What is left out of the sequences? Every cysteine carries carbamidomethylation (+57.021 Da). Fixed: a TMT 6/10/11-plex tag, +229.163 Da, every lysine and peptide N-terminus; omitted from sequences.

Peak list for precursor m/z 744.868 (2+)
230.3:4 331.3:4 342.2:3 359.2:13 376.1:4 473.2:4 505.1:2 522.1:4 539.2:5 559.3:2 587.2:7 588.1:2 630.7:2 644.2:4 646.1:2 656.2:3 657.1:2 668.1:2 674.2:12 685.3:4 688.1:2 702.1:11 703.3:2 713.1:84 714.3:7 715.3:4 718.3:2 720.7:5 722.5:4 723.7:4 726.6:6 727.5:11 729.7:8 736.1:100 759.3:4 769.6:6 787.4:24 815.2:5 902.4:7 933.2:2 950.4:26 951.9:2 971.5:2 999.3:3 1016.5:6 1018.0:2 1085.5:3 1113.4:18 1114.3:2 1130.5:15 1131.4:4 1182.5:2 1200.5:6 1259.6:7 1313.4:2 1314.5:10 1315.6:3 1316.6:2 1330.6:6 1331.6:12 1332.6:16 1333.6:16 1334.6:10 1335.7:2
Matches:
1) ENNSIYYSNR (confidence 0.99)
PTMs: only the fixed ones; Formula: C61[13C]4H98N17[15N]O22; Protein match: Tetratricopeptide repeat domain 4 (PAPYR_5568, A0ABQ8UM97); Protein's organism: Paratrimastix pyriformis; Observed mass: 1487.721 Da; Stretches of unproven order: none
Matched peaks: 376.1: y3; 539.2: y4; 702.1: y5; 902.4: y7; 1016.5: y8; 1130.5: y9; 359.2: b1; 473.2: b2; 587.2: b3; 674.2: b4; 787.4: b5; 950.4: b6; 1113.4: b7; 1200.5: b8; 1314.5: b9; 522.1: y4-NH3; 685.3: y5-NH3; 999.3: y8-NH3; 656.2: b4-H2O; 1182.5: b8-H2O; 331.3: a1; 559.3: a3; 1085.5: a7; 736.1: precursor-H2O++; 588.1: b3 13C; 1114.3: b7 13C; 1131.4: y9 13C; 1315.6: b9 13C

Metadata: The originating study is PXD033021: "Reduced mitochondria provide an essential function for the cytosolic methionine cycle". The sample material stems from Paratrimastix pyriformis. Sample conditions: material: cells; tmt channels: differential centrifugation subcellular fractions (LOPIT). The digesting enzyme was trypsin. Instrument and fragmentation method: Orbitrap Fusion, CID. Low-resolution MS/MS; allow 0.5 m/z on fragment masses.